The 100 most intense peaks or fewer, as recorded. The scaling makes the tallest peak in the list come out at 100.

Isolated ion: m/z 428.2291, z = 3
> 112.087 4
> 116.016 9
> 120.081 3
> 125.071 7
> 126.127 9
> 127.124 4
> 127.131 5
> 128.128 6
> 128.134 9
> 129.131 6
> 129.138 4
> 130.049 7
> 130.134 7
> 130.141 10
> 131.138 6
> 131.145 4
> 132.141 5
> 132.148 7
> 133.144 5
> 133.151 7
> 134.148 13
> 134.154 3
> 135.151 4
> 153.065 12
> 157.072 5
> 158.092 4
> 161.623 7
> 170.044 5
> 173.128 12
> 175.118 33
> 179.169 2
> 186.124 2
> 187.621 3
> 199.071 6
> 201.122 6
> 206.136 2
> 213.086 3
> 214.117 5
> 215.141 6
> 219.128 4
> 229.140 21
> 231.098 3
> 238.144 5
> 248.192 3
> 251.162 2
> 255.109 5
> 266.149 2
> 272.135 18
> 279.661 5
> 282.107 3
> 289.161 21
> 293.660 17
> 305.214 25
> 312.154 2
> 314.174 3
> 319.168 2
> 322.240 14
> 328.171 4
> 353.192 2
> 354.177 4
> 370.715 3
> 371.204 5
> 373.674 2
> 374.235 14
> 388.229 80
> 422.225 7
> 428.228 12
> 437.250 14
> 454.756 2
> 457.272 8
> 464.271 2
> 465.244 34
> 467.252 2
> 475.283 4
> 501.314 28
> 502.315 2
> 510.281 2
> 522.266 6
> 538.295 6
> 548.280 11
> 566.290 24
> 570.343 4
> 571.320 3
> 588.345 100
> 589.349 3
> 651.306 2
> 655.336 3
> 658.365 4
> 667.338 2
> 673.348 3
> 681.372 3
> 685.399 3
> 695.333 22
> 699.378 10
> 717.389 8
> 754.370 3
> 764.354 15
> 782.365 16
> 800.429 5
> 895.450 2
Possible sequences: {"[TMTpro]-C[Carbamidomethyl]TESLVNR": 0.99}
Modifications: a TMTpro tag on the N-terminus and carbamidomethylation on C1
Error: -1.3 ppm
Backbone bonds with an ion: 7 of 7
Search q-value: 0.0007
Specificity: one end was not made by the enzyme
What each peak is: 588.35 (y5); 388.23 (y3); 465.24 (b1); 175.12 (y1); 501.31 (y4); 305.21 (tag ion); 566.29 (b2); 695.33 (b3); 289.16 (y2); 272.14 (y2-NH3); 782.37 (b4); 764.35 (b4-H2O); 437.25 (a1); 134.15 (tag reporter); 173.13 (int. SL-CO); 428.23 (precursor^3); 548.28 (b2-H2O); 130.14 (tag reporter); 699.38 (y6-H2O); 128.13 (tag reporter); 126.13 (tag reporter); 717.39 (y6); 132.15 (tag reporter); 130.13 (tag reporter); 133.15 (tag reporter); 422.23 (precursor-H2O^3); 131.14 (tag reporter); 201.12 (int. SL); 128.13 (tag reporter); 129.13 (tag reporter); 538.30 (a2); 214.12 (int. VN); 132.14 (tag reporter); 371.20 (y3-NH3); 800.43 (y7-H2O); 133.14 (tag reporter); 127.13 (tag reporter); 129.14 (tag reporter); 158.09 (y1-NH3); 127.12 (tag reporter); 135.15 (tag reporter); 112.09 (R-NH3 immonium); 131.15 (tag reporter); 213.09 (int. TE-H2O); 231.10 (int. TE); 571.32 (y5-NH3); 754.37 (a4); 589.35 (y5+i); 134.15 (tag reporter); 895.45 (b5); 186.12 (int. VN-CO); 502.32 (y4+i); 251.16 (y4^2); 667.34 (a3)

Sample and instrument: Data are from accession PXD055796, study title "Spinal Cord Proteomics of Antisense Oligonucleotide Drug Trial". Species of origin: Homo sapiens. Conditions of this sample: run type: fraction series; material: spinal cord tissue; extract: high-pH reversed-phase peptide fraction; fraction: 58. The sample was digested using trypsin. Peptides were fragmented with HCD and the spectra were recorded on Orbitrap Astral.